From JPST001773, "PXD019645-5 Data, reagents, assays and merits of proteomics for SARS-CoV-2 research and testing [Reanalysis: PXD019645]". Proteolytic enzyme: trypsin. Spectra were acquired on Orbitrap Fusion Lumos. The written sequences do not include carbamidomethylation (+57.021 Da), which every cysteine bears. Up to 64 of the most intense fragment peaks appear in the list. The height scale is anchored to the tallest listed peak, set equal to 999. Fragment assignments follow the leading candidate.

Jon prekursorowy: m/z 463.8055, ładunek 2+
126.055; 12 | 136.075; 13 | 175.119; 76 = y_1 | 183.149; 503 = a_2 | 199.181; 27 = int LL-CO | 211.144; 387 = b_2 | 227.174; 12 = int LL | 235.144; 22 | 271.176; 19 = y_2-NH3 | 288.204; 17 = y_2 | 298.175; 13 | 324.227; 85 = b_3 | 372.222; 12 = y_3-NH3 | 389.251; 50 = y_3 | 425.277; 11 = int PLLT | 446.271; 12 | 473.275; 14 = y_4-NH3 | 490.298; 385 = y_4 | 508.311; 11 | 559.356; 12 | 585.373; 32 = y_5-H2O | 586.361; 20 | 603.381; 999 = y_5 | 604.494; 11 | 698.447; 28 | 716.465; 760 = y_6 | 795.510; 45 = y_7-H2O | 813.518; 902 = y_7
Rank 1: IPLLTTIR, 99%
PTMs: none | Formula: C43H79N11O11 | Calculated mass: 925.5961 Da | Intensity explained: 97% | Bond coverage: 7 of 7 | Neutral mass: 925.596 Da | Order taken from the database: none